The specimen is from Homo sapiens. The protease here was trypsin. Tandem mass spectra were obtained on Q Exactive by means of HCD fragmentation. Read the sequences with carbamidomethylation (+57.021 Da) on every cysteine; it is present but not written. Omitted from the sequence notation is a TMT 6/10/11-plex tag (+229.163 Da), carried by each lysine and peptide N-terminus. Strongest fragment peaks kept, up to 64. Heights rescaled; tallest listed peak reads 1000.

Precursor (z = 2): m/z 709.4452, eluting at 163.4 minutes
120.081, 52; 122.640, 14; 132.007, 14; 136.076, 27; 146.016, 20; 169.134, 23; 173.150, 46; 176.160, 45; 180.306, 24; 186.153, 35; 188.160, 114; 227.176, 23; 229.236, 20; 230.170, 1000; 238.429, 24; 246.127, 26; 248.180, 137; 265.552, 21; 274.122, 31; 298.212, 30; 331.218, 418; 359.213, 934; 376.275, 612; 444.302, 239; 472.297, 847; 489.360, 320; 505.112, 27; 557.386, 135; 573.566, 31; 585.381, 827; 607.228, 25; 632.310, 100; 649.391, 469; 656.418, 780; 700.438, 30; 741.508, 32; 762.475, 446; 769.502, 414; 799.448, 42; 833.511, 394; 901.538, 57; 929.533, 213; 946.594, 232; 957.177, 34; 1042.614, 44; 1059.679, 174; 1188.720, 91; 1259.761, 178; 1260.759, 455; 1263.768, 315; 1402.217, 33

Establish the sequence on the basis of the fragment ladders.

The precursor at m/z 709.4452, charge 2+, has a neutral mass of 1416.876 Da.

For the y series, read from the C-terminus and start from water plus a proton (19.018):
y1 376.275: +357.257 = K(+229.16)
y2 489.360: +113.085 = L/I
y3 649.391: +160.031 = C(+57.02)
y4 762.475: +113.084 = L/I
y5 833.511: +71.036 = A
y6 946.594: +113.083 = L/I
y7 1059.679: +113.085 = L/I
Step from the last y ion to MH+: 358.20 = E with the terminal +229.16

b series, read from the N-terminus, beginning at a proton (1.007):
b1 359.213: +358.206 = E with the terminal +229.16
b2 472.297: +113.084 = L/I
b3 585.381: +113.084 = L/I
b4 656.418: +71.037 = A
b5 769.502: +113.084 = L/I
b6 929.533: +160.031 = C(+57.02)
b7 1042.614: +113.081 = L/I
MH+ - H2O - last b ion: 357.26 = K(+229.16)

We match the spectrum to ELLALCLK, calculated mass 1416.878 Da. Telling L from I takes more than these masses.

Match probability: 99%
Peak labels:
376.275  y1
489.360  y2
649.391  y3
762.475  y4
833.511  y5
946.594  y6
1059.679  y7
359.213  b1
472.297  b2
585.381  b3
656.418  b4
769.502  b5
929.533  b6
1042.614  b7
331.218  a1
444.302  a2
557.386  a3
741.508  a5
901.538  a6
700.438  prec-H2O 2+
227.176  internal LL
246.127  internal LC-CO
274.122  internal LC
298.212  internal LLA
230.170  tag ion